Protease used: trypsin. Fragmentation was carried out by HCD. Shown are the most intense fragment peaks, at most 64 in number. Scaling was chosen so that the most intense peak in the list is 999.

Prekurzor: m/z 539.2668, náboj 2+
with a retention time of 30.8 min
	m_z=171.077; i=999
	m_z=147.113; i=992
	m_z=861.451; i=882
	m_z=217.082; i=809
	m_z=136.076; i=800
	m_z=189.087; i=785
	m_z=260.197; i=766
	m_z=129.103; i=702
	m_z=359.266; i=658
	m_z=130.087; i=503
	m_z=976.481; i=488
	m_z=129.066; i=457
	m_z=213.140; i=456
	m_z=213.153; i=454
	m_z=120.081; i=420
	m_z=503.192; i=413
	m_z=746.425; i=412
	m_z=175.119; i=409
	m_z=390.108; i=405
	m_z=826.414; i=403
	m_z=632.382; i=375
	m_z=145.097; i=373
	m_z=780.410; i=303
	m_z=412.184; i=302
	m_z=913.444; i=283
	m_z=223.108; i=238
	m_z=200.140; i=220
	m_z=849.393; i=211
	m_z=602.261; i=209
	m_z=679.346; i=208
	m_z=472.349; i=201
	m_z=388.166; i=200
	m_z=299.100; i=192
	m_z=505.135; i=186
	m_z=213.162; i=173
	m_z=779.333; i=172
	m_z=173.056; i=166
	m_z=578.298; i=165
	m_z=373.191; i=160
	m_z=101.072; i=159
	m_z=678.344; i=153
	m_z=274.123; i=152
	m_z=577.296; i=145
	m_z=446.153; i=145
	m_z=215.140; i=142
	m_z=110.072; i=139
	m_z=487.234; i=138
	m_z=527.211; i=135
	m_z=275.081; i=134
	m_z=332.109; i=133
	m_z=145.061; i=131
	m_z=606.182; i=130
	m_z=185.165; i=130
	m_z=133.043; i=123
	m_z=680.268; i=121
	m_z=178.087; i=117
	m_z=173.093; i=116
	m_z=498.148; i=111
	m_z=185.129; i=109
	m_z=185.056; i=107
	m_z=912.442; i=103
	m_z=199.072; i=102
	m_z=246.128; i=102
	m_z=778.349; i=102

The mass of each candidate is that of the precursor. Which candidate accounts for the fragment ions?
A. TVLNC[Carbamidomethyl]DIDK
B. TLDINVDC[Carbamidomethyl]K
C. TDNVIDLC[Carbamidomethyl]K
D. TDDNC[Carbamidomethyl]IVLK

Option D. Count of matched b and y ions: 2 for A, 3 for B, 4 for C and 12 for D.

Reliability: firm, 99%
Fragment assignments: 129.103 -> y1-H2O | 130.087 -> y1-NH3 | 133.043 -> imm(C(cam)) | 147.113 -> y1 | 189.087 -> a2 | 199.072 -> b2-H2O | 217.082 -> b2 | 260.197 -> y2 | 332.109 -> b3 | 359.266 -> y3 | 373.191 -> internal C[Carbamidomethyl]IV | 388.166 -> internal NC[Carbamidomethyl]I | 390.108 -> internal DNC[Carbamidomethyl] | 446.153 -> b4 | 472.349 -> y4 | 487.234 -> internal NC[Carbamidomethyl]IV | 503.192 -> internal DNC[Carbamidomethyl]I | 505.135 -> internal DDNC[Carbamidomethyl] | 606.182 -> b5 | 632.382 -> y5 | 746.425 -> y6 | 861.451 -> y7 | 976.481 -> y8